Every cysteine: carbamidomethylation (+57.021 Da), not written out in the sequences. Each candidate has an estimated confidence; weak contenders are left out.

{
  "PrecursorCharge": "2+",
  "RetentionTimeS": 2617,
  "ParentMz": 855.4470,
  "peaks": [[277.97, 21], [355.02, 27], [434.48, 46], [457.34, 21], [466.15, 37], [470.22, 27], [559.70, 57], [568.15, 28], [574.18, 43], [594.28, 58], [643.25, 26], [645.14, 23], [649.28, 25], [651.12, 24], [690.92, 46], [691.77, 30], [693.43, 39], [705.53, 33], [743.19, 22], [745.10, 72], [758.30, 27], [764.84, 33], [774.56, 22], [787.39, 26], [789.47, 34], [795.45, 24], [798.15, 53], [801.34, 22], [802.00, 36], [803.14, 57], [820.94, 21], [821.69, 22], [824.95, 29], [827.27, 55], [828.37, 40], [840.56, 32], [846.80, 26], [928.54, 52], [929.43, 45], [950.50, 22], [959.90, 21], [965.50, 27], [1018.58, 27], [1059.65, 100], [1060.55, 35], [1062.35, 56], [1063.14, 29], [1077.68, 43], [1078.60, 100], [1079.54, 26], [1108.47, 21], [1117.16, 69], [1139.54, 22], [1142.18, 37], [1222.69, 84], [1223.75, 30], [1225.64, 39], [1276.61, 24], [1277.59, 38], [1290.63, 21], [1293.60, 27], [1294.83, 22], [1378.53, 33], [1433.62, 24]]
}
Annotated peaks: 594.28 (y(5)), 693.43 (y(6)), 928.54 (y(8)), 1059.65 (y(9)), 1222.69 (y(10)), 1293.60 (y(11)), 690.92 (y(12)^2), 798.15 (y(14)^2), 651.12 (b(6)), 1276.61 (y(11)-NH3), 470.22 (b(5)-H2O), 1060.55 (y(9) 13C), 1223.75 (y(10) 13C)
Plausible peptides:
* DVDSAYMTK[+6.0201]VELQAK[+6.0201] (prob. 99%)
Mods: a heavy SILAC label on K9 and a heavy SILAC label on K15; Calculated monoisotopic mass: 1708.8744 Da; Bonds covered: 8 of 14; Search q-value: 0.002; Protein match: Keratin, type II cytoskeletal 1 (Krt1, P04104); Organism: Mus musculus; Measured neutral mass: 1708.879 Da; Residues whose order the peaks leave open: V2-D3, T8-K9, E11-K15

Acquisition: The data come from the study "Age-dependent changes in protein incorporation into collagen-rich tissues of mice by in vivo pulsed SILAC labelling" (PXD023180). Organism: Mus musculus. Experimental condition: treatment: pulsed SILAC heavy lysine diet. Cleaved with trypsin. MS/MS fragmentation: CID. Expect fragment mass errors of up to 0.5 m/z.